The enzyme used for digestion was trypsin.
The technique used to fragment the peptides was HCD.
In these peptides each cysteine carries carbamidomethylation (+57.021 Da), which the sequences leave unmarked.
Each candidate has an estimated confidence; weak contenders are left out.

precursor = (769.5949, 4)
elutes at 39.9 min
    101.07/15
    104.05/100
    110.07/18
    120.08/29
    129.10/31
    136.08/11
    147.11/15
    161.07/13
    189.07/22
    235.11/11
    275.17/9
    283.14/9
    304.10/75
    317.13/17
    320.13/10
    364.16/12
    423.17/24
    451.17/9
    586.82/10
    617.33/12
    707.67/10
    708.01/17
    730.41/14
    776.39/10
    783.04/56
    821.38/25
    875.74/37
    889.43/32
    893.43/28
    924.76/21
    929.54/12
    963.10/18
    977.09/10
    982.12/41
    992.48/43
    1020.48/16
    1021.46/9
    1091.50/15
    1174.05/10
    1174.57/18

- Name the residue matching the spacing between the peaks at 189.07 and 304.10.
  The gap comes to 115.03. The residue that fits is aspartate (D), residue mass 115.03.

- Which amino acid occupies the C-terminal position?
  Residue: lysine (K).

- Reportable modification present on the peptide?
  Modifications to report: none.

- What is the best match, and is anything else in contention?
  1. MGDFYDPEHPTPEEEENEAKIENVQK, 99%

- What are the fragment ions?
  imm. Q (101.07), imm. M (104.05), imm. H (110.07), imm. F (120.08), y1-H2O+ (129.10), imm. Y (136.08), y1+ (147.11), a2+ (161.07), b2+ (189.07), y2+ (275.17), b3+ (304.10), internal GDF (320.13), internal PEH (364.16), a4+ (423.17), b4+ (451.17), y10++ (586.82), y5+ (617.33), y18+++ (707.67), y18+++ M+1 (708.01), y6+ (730.41), y20+++ (783.04), y21+++ (821.38), y22+++ (875.74), y15++ (893.43), y23+++ (924.76), y8+ (929.54), y24+++ (963.10), b25+++ (977.09), y25+++ (982.12), y17++ (992.48), y20++ (1174.05)

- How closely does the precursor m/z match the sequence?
  From the calculated m/z, 769.5936, an error of +1.7 ppm follows.